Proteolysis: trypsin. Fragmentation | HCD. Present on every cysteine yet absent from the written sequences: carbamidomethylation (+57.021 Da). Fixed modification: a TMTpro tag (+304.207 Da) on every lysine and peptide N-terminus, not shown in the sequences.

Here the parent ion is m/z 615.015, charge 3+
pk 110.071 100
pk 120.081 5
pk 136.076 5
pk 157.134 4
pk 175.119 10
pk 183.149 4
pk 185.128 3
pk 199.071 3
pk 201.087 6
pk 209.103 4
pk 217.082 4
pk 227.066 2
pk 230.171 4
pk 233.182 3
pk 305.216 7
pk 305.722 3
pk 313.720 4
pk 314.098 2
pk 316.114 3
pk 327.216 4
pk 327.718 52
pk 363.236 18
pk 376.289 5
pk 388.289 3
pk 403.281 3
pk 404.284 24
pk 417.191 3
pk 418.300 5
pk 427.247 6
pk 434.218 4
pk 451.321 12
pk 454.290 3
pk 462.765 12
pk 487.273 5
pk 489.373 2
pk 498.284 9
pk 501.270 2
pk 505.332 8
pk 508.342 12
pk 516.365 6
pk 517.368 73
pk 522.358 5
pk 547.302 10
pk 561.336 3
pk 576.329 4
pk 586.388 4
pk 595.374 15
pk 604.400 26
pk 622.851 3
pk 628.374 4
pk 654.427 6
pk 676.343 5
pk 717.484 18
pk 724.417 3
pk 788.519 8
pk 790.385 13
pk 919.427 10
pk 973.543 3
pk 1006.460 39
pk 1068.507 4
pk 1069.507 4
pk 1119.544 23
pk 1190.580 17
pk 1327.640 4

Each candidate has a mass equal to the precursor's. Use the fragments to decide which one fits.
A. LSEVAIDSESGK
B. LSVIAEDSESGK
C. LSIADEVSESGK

B
Looking at matched b and y ions, we get 6 for A, 9 for B and 6 for C.

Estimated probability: 0.99
Peak annotations: {"y1": 451.321, "y2": 508.342, "y3": 595.374, "y4": 724.417, "b1": 418.300, "b2": 505.332, "b3": 604.400, "b4": 717.484, "b5": 788.519, "b3-H2O": 586.388, "whole tag": 305.216}